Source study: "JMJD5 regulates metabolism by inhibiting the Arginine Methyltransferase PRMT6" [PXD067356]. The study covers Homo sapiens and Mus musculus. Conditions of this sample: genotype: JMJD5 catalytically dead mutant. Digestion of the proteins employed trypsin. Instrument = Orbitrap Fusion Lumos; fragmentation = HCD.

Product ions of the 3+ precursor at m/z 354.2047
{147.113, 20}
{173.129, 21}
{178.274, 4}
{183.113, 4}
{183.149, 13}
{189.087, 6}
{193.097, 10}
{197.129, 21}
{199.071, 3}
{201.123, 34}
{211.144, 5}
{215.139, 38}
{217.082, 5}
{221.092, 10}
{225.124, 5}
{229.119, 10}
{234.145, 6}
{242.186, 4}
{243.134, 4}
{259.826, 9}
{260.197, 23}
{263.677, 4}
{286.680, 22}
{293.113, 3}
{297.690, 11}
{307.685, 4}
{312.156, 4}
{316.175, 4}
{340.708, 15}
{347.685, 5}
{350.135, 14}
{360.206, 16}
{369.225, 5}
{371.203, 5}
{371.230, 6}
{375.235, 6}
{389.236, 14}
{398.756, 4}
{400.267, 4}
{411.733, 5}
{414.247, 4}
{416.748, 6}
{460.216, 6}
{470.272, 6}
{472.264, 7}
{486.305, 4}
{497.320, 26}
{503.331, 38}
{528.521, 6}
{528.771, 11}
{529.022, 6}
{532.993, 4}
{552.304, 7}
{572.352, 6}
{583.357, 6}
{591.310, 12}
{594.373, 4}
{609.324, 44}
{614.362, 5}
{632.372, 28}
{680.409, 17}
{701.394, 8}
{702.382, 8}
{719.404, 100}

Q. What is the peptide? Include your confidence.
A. VELSESRLK [99%]

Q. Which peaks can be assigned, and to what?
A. y_1 = 147.11; y_2 = 260.20; y_4 = 503.33; y_5 = 632.37; y_6 = 719.40; y_6++ = 360.21; y_7++ = 416.75; b_2 = 229.12; y_2-H2O = 242.19; y_4-NH3 = 486.31; y_5-H2O = 614.36; y_5-H2O++ = 307.69; y_6-H2O = 701.39; y_6-NH3 = 702.38; y_8-H2O++ = 472.26; a_2 = 201.12; internal SE-CO = 189.09; internal SE-H2O = 199.07; internal EL-CO = 215.14; internal SE = 217.08; internal EL-H2O = 225.12; internal EL = 243.13; internal SESR = 460.22

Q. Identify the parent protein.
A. DNA replication licensing factor MCM3 (MCM3, P25205, Homo sapiens), residues 737 to 745.

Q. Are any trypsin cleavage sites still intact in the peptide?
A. n = 1; after R7.

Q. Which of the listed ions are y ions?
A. y1, y2, y4, y5, y6 and y7.

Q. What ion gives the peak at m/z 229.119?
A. mz=229.119; ion=b_2; description=the first 2 residues (VE), charge 1+